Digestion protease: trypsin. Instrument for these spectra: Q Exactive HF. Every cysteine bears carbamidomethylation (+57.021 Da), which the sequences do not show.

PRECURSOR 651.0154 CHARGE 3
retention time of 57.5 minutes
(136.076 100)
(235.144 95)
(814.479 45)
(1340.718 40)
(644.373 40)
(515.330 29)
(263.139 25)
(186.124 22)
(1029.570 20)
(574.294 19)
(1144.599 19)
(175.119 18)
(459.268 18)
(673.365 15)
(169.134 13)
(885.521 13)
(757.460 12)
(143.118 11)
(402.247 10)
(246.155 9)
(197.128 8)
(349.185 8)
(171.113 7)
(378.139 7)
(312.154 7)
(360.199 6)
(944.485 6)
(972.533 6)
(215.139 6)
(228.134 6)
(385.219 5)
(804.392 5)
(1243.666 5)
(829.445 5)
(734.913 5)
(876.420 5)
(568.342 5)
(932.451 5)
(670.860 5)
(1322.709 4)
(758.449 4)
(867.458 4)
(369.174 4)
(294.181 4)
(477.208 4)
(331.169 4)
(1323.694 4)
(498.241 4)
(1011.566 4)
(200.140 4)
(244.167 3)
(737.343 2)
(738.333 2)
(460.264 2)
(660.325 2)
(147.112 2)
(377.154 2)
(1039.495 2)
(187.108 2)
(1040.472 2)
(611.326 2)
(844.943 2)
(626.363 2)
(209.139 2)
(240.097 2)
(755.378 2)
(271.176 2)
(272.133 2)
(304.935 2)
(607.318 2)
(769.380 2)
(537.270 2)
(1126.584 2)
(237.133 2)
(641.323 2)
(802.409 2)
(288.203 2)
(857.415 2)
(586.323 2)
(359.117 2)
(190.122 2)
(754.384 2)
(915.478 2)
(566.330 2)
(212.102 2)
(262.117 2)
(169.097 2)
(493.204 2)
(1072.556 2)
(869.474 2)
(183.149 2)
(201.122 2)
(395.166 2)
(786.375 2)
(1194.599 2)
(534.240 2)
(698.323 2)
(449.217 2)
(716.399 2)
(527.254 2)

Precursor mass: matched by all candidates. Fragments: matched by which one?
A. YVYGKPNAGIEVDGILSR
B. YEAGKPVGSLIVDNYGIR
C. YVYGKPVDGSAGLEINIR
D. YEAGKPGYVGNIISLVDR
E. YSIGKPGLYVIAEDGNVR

Option C. Tally of matched b and y ions: 8 for A, 3 for B, 16 for C, 1 for D and 1 for E.

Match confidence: confident, 99%
Assigned peaks:
immonium Y 136.076
internal GL-CO 143.118
internal PV-CO 169.134
internal GL 171.113
y1 175.119
internal GK 186.124
internal PV 197.128
internal IN-CO 200.140
internal IN 228.134
a2 235.144
b2 263.139
y2-NH3 271.176
y2 288.203
internal PVD 312.154
internal YGK 349.185
y3-NH3 385.219
y3 402.247
y4 515.330
b5 611.326
y5-H2O 626.363
y5 644.373
y13++ 670.860
y14++ 734.913
y6 757.460
y7 814.479
y8 885.521
y10-H2O 1011.566
y10 1029.570
y11-H2O 1126.584
y11 1144.599
y12 1243.666
y13-H2O 1322.709
y13-NH3 1323.694
y13 1340.718